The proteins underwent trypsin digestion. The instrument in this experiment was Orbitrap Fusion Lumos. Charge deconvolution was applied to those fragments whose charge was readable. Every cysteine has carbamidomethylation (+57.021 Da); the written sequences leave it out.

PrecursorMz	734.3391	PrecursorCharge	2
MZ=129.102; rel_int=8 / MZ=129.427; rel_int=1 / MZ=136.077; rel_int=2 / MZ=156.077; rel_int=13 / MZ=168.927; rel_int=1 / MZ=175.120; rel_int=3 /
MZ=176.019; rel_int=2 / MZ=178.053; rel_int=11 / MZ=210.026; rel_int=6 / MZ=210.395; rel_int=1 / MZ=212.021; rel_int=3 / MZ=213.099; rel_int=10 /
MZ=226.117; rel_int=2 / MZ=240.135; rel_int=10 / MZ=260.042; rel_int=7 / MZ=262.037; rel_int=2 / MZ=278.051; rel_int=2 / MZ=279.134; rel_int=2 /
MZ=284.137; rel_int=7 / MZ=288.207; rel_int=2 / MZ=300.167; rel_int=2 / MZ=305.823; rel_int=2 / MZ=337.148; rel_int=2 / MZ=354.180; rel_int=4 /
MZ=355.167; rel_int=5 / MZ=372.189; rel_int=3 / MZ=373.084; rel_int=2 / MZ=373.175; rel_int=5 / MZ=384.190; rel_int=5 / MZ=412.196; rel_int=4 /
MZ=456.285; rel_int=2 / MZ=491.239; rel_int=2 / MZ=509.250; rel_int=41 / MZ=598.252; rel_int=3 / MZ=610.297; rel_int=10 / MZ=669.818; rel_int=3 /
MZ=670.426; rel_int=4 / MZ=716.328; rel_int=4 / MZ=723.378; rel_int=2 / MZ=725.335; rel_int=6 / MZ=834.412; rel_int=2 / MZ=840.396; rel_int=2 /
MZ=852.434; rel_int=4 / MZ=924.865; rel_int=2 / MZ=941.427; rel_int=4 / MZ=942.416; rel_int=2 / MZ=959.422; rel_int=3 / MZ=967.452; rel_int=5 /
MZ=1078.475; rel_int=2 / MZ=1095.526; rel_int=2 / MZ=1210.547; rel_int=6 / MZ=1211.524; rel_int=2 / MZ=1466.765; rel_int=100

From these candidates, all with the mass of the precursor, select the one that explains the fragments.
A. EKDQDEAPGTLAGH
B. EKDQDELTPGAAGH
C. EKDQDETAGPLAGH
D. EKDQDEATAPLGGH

Answer: B
The matched b and y ions number 10 for A, 15 for B, 10 for C and 9 for D.

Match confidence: confident, 99%
Fragment annotation:
m/z 509.250: y6
m/z 156.077: y1
m/z 213.099: y2
m/z 240.135: b2-18
m/z 610.297: y7
m/z 284.137: y3
m/z 1210.547: y12
m/z 725.335: prec-18(2+)
m/z 355.167: y4
m/z 373.175: b3
m/z 967.452: y10
m/z 852.434: y9
m/z 412.196: y5
m/z 354.180: internal PGAAG
m/z 941.427: b8-18
m/z 959.422: b8
m/z 372.189: internal KDQ
m/z 598.252: b5-18
m/z 669.818: y13(2+)
m/z 723.378: y8
m/z 834.412: y9-18
m/z 1078.475: y11-17
m/z 1095.526: y11
m/z 942.416: b8-17